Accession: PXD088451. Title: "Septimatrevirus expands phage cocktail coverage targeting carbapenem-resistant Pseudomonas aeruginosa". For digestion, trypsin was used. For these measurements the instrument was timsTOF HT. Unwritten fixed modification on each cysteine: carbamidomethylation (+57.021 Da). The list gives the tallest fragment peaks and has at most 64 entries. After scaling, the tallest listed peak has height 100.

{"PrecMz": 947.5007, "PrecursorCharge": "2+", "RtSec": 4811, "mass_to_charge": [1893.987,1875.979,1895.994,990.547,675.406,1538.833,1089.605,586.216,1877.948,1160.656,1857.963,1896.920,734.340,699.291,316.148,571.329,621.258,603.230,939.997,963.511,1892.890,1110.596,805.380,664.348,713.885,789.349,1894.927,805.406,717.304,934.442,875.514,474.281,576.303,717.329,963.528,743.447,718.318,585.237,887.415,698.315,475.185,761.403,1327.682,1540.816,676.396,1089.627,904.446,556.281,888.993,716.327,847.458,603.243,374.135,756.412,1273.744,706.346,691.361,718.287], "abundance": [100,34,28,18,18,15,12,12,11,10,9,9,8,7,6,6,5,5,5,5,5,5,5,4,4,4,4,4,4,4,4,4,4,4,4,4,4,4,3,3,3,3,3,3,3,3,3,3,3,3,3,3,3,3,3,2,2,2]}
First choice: QFDETLAVDTVSLTINK, 90%
Elemental formula: C83H136N20O30 | Monoisotopic mass: 1892.9731 Da | Precursor error: +7.2 ppm | Matched intensity: 45% | Backbone bonds with an ion: 6 of 16 | Neutral mass: 1892.987 Da | Order not fixed by the main ion series: Q1-T5, T10-V11, S12-K17
Annotation:
  1893.987 p
  990.547 y9
  675.406 y6
  1089.605 y10
  1160.656 y11
  734.340 b6
  621.258 b5
  805.380 b7
  717.304 b6-NH3
  875.514 y8
  887.415 b8-NH3
  904.446 b8
  716.327 b6-H2O
  603.243 b5-H2O
  374.135 b3-NH3
  1273.744 y12
  706.346 a6